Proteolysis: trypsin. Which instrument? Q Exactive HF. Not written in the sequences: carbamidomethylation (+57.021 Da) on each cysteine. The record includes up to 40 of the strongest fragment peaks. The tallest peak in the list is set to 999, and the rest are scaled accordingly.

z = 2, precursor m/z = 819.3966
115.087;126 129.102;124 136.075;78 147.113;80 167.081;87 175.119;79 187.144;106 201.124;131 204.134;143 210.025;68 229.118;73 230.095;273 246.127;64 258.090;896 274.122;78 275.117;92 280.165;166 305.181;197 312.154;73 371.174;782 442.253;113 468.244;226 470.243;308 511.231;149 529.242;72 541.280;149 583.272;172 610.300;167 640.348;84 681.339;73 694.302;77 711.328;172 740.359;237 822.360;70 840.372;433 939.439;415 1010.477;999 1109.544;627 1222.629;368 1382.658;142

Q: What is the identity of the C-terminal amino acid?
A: Residue: lysine (K).

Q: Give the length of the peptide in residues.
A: A total of 15 residues.

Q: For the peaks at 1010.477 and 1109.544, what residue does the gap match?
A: Gap of 99.067 observed, consistent with residue mass 99.068 for valine (V).

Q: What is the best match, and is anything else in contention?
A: {"GTPCLVAVEQDYTGK": "firm, 99%"}

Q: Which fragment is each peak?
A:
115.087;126 [?] 129.102;124 [y1-H2O] 136.075;78 [immonium Y] 147.113;80 [y1] 167.081;87 [?] 175.119;79 [?] 187.144;106 [?] 201.124;131 [internal VE-CO] 204.134;143 [y2] 210.025;68 [?] 229.118;73 [internal VE] 230.095;273 [internal PC-CO] 246.127;64 [internal CL-CO] 258.090;896 [internal PC] 274.122;78 [internal CL] 275.117;92 [?] 280.165;166 [?] 305.181;197 [y3] 312.154;73 [?] 371.174;782 [internal PCL] 442.253;113 [?] 468.244;226 [y4] 470.243;308 [internal PCLV] 511.231;149 [b5-H2O] 529.242;72 [b5] 541.280;149 [internal PCLVA] 583.272;172 [y5] 610.300;167 [b6-H2O] 640.348;84 [internal PCLVAV] 681.339;73 [b7-H2O] 694.302;77 [y6-NH3] 711.328;172 [y6] 740.359;237 [y13++] 822.360;70 [y7-H2O] 840.372;433 [y7] 939.439;415 [y8] 1010.477;999 [y9] 1109.544;627 [y10] 1222.629;368 [y11] 1382.658;142 [y12]

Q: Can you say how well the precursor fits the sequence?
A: Theory gives m/z 819.3956; the error is then +1.2 ppm.

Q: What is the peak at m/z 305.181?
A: m/z 305.181 represents y3, namely the last 3 residues (TGK), charge 1+.

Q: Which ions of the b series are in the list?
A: b5.

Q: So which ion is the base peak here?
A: m/z 1010.477 is due to y9, that is, the last 9 residues (AVEQDYTGK), charge 1+.